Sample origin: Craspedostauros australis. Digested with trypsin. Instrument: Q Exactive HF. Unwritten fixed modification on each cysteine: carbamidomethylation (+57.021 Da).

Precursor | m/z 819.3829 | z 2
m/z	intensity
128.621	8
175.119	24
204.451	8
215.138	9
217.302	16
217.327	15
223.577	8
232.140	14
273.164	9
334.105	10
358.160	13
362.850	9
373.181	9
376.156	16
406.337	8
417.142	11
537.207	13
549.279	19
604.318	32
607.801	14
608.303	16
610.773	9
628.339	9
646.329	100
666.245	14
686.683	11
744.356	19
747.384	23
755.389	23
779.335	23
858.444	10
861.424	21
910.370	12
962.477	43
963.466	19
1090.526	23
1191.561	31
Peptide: IDM[+15.9949]ATQTNTPPGYGR
Conf.: 99%
Lower-ranked matches: -
Elemental formula: C68H108N20O25S | Theoretical neutral mass: 1636.7515 Da | Bonds covered: 10 of 14 | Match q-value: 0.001 | Observed mass: 1636.751 Da | Order not fixed by the main ion series: I1-M3, P11-Y13
Assignments: y1 175.119, y2 232.140, int. DM[+15.9949]A 334.105, b3 376.156, y5 549.279, y6 646.329, y7 747.384, y8 861.424, y9 962.477, y10 1090.526, y11 1191.561